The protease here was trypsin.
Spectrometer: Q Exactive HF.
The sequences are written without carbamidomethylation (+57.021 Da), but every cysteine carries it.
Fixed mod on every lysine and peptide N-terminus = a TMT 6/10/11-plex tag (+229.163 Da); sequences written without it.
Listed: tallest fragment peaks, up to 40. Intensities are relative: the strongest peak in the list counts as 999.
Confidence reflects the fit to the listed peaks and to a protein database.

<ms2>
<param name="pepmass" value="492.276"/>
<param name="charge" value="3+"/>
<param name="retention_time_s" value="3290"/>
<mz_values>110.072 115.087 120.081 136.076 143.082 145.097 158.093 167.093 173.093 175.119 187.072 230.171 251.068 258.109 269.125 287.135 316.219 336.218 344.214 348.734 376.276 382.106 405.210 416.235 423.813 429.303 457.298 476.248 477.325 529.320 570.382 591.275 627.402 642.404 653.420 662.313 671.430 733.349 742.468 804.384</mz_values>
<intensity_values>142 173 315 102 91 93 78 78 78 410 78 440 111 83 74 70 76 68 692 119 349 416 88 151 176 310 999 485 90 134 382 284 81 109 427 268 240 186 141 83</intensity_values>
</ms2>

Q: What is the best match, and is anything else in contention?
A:
#1 NLLTAAADATER - 99%

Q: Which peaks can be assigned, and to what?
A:
- AA-CO internal, 115.087
- AA internal, 143.082
- TA-CO internal, 145.097
- y1-NH3, 158.093
- TA internal, 173.093
- y1, 175.119
- AD internal, 187.072
- whole tag, 230.171
- AAD internal, 258.109
- y2-NH3, 287.135
- a1, 316.219
- b1, 344.214
- y3, 405.210
- a2, 429.303
- b2, 457.298
- y4, 476.248
- b3, 570.382
- y5, 591.275
- b4-H2O, 653.420
- y6, 662.313
- b4, 671.430
- y7, 733.349
- b5, 742.468
- y8, 804.384

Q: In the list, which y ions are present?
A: y1, y3, y4, y5, y6, y7 and y8.

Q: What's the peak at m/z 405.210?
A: m/z 405.210 is labelled y3, which refers to the last 3 residues (TER), charge 1+.

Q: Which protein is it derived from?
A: ATP-binding cassette sub-family D member 1 (Abcd1, P48410), residues 390 to 401.

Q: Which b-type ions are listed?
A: b1, b2, b3, b4 and b5.